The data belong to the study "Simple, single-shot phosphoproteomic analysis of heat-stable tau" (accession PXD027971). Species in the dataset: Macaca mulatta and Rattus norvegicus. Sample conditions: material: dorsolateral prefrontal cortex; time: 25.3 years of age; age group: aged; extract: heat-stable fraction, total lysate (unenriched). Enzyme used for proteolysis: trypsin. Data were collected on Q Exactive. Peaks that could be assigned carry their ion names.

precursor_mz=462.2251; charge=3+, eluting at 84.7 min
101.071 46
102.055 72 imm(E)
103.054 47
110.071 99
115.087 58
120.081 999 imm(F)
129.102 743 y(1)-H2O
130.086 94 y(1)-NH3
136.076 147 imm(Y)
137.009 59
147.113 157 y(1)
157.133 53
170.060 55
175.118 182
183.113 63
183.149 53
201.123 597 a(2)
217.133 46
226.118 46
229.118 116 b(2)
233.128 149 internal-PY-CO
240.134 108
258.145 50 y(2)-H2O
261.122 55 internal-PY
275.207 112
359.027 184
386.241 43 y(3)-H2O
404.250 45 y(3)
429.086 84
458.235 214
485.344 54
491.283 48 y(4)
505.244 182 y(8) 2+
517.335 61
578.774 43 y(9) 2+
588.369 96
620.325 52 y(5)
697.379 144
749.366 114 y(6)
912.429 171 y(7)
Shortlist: {"DLFPYEESKEK": 0.99}
PTMs: none; Elemental formula: C63H93N13O22; Explained intensity: 68%; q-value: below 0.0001; Observed mass: 1383.653 Da; Order not fixed by the main ion series: D1-L2, K9-E10